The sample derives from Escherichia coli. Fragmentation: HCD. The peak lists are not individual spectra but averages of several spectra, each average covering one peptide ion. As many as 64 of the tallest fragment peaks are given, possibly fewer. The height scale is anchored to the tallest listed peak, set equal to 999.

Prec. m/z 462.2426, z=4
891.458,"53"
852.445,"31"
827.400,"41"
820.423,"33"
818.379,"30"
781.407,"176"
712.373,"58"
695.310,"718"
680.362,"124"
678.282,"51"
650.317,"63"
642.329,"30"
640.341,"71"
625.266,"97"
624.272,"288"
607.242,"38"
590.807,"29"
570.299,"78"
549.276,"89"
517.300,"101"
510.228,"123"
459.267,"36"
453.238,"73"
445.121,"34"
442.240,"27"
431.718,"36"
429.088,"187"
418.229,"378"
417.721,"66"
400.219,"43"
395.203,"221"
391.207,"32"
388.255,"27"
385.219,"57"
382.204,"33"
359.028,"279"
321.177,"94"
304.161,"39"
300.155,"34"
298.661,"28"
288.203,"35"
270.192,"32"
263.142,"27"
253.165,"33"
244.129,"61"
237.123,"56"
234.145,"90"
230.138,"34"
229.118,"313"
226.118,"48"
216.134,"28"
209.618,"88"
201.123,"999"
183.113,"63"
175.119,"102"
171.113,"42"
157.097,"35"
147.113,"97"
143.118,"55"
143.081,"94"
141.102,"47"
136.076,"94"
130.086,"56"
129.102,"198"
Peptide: IRN(deam)GQAAN(deam)KAAVTMPSSK 0.99
PTMs: deamidation on N3 and deamidation on N8
Calculated monoisotopic mass: 1844.9414 Da
Share of listed intensity explained: 24%
Backbone bonds with an ion: 13 of 17
Protein: Small ribosomal subunit protein uS8 (rpsH, P0A7W7)
Protein's organism: Escherichia coli
Residues whose order the peaks leave open: I1-R2, A11-V12, T13-M14
Assignments:
891.458,"53" y9
852.445,"31" ?
827.400,"41" b8
820.423,"33" y8
818.379,"30" ?
781.407,"176" ?
712.373,"58" b7
695.310,"718" ?
680.362,"124" ?
678.282,"51" ?
650.317,"63" y6
642.329,"30" ?
640.341,"71" b13-H2O++
625.266,"97" ?
624.272,"288" ?
607.242,"38" ?
590.807,"29" ?
570.299,"78" b5
549.276,"89" ?
517.300,"101" ?
510.228,"123" ?
459.267,"36" ?
453.238,"73" ?
445.121,"34" ?
442.240,"27" b4
431.718,"36" ?
429.088,"187" ?
418.229,"378" y4
417.721,"66" ?
400.219,"43" y4-H2O
395.203,"221" ?
391.207,"32" ?
388.255,"27" ?
385.219,"57" b3
382.204,"33" ?
359.028,"279" ?
321.177,"94" y3
304.161,"39" ?
300.155,"34" ?
298.661,"28" ?
288.203,"35" ?
270.192,"32" b2
263.142,"27" ?
253.165,"33" b2-NH3
244.129,"61" ?
237.123,"56" ?
234.145,"90" y2
230.138,"34" ?
229.118,"313" ?
226.118,"48" ?
216.134,"28" y2-H2O
209.618,"88" y4++
201.123,"999" ?
183.113,"63" ?
175.119,"102" ?
171.113,"42" ?
157.097,"35" ?
147.113,"97" y1
143.118,"55" ?
143.081,"94" ?
141.102,"47" ?
136.076,"94" ?
130.086,"56" y1-NH3
129.102,"198" y1-H2O